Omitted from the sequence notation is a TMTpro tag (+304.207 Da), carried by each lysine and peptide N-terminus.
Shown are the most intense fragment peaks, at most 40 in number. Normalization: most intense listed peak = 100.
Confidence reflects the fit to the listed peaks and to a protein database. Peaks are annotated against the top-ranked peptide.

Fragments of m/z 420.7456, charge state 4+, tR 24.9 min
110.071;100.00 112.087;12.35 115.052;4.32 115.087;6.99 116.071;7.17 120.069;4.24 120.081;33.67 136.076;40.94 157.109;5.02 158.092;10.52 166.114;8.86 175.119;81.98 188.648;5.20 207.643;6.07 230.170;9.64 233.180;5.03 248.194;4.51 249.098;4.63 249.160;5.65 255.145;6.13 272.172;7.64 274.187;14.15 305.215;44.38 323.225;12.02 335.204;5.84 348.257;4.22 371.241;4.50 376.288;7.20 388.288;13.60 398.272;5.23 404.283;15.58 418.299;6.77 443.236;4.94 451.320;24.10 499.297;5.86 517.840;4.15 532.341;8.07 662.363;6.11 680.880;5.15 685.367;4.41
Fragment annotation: 110.071 imm H, 112.087 imm R-NH3, 136.076 imm Y, 157.109 y1-H2O, 158.092 y1-NH3, 175.119 y1, 255.145 y2-NH3, 272.172 y2, 305.215 cleaved tag, 335.204 b3^2+, 371.241 y3, 376.288 a1, 404.283 b1, 499.297 y4, 532.341 b2, 662.363 y5
First choice: VQHVIHYQVPR, high
Mods: only the fixed ones; Formula: C71[13C]7H123N21[15N]2O18; Precursor error: -3.5 ppm; Intensity explained: 64%; Protein: ATP-dependent RNA helicase DDX24 (DDX24, Q9GZR7); Precursor neutral mass: 1678.953 Da; Residues the ladder does not order: V4-H6

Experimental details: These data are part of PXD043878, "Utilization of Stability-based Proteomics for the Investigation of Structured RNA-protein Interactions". Organism of origin: Homo sapiens. Recorded for this sample: strain: LNCaP; material: nuclear lysate. Cleavage enzyme: trypsin. Fragment spectra were generated by HCD and measured on Orbitrap Exploris 480.